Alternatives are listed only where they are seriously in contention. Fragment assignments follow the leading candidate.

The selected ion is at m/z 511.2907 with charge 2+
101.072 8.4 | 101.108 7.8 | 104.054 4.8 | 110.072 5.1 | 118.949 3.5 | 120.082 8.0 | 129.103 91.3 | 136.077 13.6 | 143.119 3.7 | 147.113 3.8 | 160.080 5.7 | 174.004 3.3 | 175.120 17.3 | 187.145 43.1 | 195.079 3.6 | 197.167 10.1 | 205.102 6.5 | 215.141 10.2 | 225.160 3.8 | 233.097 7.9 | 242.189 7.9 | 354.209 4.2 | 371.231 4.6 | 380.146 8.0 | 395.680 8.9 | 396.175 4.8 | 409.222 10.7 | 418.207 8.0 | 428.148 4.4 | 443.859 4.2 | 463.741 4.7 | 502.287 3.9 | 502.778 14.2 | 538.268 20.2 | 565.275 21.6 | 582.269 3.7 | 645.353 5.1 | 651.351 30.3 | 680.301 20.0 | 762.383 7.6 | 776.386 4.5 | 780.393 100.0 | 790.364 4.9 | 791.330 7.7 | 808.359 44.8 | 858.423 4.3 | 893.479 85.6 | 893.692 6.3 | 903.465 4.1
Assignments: 175.120 = y1, 409.222 = y3, 538.268 = y4, 651.351 = y5, 780.393 = y6, 893.479 = y7, 242.189 = b2, 371.231 = b3, 762.383 = y6-H2O, 225.160 = b2-NH3, 354.209 = b3-NH3, 101.108 = a1, 502.287 = parent-H2O^2+, 502.778 = parent-NH3^2+, 136.077 = imm Y
Candidates:
1) KLEIEAYR, firm, 99%
Modifications: none | Formula: C46H76N12O14 | Calculated mass: 1020.5604 Da | Share of listed intensity explained: 46% | Bond coverage: 6 of 7 | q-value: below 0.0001
Likely also present: TLQDFGGER [z=2] - 215.141 = b2, 418.207 = y4, 565.275 = y5, 680.301 = y6, 808.359 = y7

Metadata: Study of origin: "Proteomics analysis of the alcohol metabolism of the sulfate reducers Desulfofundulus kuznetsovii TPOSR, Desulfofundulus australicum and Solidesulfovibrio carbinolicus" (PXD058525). Experimental condition: material: cells; genotype: wild type; treatment: electron donor: methanol; dose: 20 mM; medium: sulfate basal medium with cobalt and vitamin B12; time: mid-exponential phase. The peptides come from proteins digested with trypsin. Fragment spectra were generated by HCD and measured on Orbitrap Exploris 480.